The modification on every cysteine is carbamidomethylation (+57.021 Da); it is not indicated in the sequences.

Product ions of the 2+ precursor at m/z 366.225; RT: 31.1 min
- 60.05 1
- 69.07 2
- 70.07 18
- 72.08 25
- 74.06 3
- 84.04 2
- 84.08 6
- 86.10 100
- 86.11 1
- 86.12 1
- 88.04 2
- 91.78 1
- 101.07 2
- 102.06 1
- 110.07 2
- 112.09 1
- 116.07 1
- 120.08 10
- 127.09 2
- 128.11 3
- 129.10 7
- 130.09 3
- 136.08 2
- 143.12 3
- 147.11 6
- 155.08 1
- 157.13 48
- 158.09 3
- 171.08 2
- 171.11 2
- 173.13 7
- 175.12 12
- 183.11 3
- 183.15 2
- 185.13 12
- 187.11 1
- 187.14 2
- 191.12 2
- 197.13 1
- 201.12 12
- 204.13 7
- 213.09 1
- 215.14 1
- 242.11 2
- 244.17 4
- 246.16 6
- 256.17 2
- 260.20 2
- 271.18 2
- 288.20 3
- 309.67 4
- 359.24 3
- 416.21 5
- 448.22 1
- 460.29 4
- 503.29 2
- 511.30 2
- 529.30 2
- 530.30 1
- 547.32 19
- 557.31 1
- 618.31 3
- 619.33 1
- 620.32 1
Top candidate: ALSTALR
Match confidence: 98%
Formula: C31H58N10O10 | Calculated mass: 730.4337 Da | Matched intensity: 60% | Cleavages seen: 5 of 6 | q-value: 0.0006 | Protein match: Retinal guanylyl cyclase 1 (Gucy2e, P52785) | Position in protein: 203-209 | Residues the ladder does not order: A1-L2
Assignments: 60.05 imm(S), 74.06 imm(T), 86.10 imm(L/I), 112.09 imm(R-NH3), 157.13 a2, 158.09 y1-NH3, 173.13 internal-LS-CO, 175.12 y1, 183.11 internal-LS-H2O, 185.13 b2, 201.12 internal-LS, 244.17 a3, 271.18 y2-NH3, 288.20 y2, 359.24 y3, 460.29 y4, 547.32 y5

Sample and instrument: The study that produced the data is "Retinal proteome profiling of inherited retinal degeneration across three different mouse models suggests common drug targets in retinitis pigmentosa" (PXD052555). The biological material was derived from Mus musculus. Sample conditions: material: retina; genotype: wild type; health: healthy; time: postnatal day 38; setting: dark rearing to postnatal day 28, then cyclic light rearing for 9 days; sex: female. Enzyme used for proteolysis: trypsin. Which instrument and fragmentation? Q Exactive and HCD.